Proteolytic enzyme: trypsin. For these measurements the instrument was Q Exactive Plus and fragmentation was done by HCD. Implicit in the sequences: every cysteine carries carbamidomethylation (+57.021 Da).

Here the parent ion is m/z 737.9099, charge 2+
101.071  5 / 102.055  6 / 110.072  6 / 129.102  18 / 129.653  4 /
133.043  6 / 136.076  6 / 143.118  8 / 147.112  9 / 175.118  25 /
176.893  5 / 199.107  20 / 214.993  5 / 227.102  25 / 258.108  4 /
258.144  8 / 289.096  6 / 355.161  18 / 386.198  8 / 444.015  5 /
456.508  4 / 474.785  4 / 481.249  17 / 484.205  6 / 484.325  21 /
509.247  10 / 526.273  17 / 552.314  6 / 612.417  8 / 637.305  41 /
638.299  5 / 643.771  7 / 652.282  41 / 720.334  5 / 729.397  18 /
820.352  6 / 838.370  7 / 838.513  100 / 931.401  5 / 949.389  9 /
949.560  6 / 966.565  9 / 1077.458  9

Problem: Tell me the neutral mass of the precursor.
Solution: 1473.805 Da; that is (m/z − 1.00728) times 2.

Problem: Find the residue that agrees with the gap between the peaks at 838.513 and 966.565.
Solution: The spacing of 128.052 matches glutamine (Q), whose residue mass is 128.059.

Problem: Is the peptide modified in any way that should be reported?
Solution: No reportable modification.

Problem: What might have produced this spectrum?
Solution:
  LGNSHQPEKPLVR (0.99)

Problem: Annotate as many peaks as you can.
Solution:
101.071 immonium Q
102.055 immonium E
110.072 immonium H
143.118 a2
175.118 y1
199.107 PE-CO internal
227.102 PE internal
258.144 EK internal
355.161 b4-NH3
474.785 y8-H2O 2+
481.249 a5
484.325 y4
509.247 b5
552.314 y9 2+
612.417 y5
637.305 b6
729.397 parent-NH3 2+
838.513 y7
949.560 y8-NH3
966.565 y8

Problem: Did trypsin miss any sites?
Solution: None.